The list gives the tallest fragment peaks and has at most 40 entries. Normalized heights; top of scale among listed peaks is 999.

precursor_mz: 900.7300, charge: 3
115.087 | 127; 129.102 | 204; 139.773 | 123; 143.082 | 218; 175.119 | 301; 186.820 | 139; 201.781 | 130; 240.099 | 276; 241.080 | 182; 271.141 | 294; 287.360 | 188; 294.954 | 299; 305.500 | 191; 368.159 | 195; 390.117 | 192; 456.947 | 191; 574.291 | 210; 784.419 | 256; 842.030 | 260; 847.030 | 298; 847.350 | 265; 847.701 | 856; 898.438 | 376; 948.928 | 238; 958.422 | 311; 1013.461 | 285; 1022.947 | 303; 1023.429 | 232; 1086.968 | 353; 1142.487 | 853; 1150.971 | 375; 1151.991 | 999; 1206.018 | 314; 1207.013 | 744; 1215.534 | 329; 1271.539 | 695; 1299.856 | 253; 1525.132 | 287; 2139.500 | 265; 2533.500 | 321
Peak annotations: 175.119: y1, 898.438: y7, 1013.461: y8, 1142.487: y9, 1271.539: y10, 1086.968: y17^2+, 1150.971: y18^2+, 143.082: b2, 271.141: b3, 948.928: y15-H2O^2+, 1206.018: y19-H2O^2+, 115.087: a2
Best candidate: AAQQQEEQEEKEEEDDEQTLHR via the M+1 peak
Certainty: probable
Chemical formula: C107H167N33O49; Calculated mass: 2698.1590 Da; Cleavages seen: 9 of 21; Taxon: Homo sapiens; Neutral mass: 2699.168 Da (M+1 peak); Stretches of unproven order: E6-E12, D16-H21

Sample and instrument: Material from Homo sapiens was analysed. Protease for the digest: trypsin. Peptide fragmentation: HCD.